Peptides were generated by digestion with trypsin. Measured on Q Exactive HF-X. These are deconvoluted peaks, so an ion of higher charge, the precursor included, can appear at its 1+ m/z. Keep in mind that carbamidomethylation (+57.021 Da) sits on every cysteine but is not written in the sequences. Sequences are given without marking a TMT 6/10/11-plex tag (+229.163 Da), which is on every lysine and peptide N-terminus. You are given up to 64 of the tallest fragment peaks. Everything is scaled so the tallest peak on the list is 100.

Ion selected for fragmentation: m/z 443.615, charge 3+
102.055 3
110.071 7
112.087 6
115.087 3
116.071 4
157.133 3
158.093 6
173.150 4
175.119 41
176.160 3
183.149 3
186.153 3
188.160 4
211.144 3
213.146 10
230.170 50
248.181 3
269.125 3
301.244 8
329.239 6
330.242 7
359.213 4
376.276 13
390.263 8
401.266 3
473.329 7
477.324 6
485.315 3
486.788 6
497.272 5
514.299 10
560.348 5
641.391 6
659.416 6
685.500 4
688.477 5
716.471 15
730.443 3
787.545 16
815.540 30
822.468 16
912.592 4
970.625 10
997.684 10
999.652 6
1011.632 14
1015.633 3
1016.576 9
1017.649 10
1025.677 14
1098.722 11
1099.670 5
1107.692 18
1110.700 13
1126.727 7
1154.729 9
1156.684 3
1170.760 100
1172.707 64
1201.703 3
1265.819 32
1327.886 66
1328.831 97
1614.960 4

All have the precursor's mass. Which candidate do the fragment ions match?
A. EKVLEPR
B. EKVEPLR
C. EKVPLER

EKVPLER (C).

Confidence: very high, 98%
Ion assignments: {"1328.831": "parent", "230.170": "intact tag", "175.119": "y1", "815.540": "b3", "787.545": "a3", "716.471": "b2", "1025.677": "b5", "514.299": "y4", "997.684": "a5", "970.625": "y6", "1154.729": "b6", "1126.727": "a6", "158.093": "y1-NH3", "112.087": "imm. R-NH3", "497.272": "y4-NH3", "688.477": "a2", "912.592": "b4", "359.213": "b1", "102.055": "imm. E"}